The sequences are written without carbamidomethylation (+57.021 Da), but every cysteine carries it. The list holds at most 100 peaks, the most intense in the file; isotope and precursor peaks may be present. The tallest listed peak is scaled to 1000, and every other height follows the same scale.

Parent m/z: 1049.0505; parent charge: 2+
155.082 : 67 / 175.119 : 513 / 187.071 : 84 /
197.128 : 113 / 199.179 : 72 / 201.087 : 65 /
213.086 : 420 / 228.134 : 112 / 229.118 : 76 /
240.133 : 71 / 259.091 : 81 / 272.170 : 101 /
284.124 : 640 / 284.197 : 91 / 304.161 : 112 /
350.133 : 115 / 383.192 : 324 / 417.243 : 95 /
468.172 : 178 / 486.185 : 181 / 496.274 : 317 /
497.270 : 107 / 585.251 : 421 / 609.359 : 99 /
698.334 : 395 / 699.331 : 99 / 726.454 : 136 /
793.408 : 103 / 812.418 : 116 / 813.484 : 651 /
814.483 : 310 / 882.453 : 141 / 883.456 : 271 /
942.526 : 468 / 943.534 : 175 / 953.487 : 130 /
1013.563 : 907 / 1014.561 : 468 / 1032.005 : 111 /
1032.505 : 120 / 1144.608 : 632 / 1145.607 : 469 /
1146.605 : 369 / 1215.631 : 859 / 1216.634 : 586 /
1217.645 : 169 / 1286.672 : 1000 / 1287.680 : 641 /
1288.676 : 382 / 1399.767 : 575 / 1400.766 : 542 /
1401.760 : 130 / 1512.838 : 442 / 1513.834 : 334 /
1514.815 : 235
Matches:
  SDPDAVLLAAMAESPVLIER | confident
Mods: none; Precursor error: +1.9 ppm; Backbone bonds with an ion: 13 of 19; Order not shown by the fragments: S1-A5, P15-L17
Peak labels: 175.119 (y1), 304.161 (y2), 417.243 (y3), 726.454 (y6), 813.484 (y7), 942.526 (y8), 1013.563 (y9), 1144.608 (y10), 1215.631 (y11), 1286.672 (y12), 1399.767 (y13), 1512.838 (y14), 486.185 (b5), 585.251 (b6), 698.334 (b7), 882.453 (b9), 953.487 (b10), 468.172 (b5-H2O), 793.408 (b8-H2O), 187.071 (internal DA), 197.128 (internal PV), 201.087 (internal AE), 213.086 (internal DP), 284.124 (internal PDA), 284.197 (internal AVL), 383.192 (internal PDAV), 496.274 (internal PDAVL), 609.359 (internal PDAVLL), 814.483 (y7 13C), 943.534 (y8 13C), 1014.561 (y9 13C), 1145.607 (y10 13C), 1146.605 (y10 13C2), 1216.634 (y11 13C), 1217.645 (y11 13C2), 1287.680 (y12 13C), 1288.676 (y12 13C2), 1400.766 (y13 13C), 1401.760 (y13 13C2), 1513.834 (y14 13C)

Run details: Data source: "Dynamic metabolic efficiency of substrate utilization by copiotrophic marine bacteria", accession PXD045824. Species listed for the study: Alteromonas macleodii and Ruegeria pomeroyi DSS-3. Experimental condition: strain: DSS-3; material: cells; medium: acetate. Peptides were generated by digestion with trypsin. What were the spectra measured on? Orbitrap Fusion.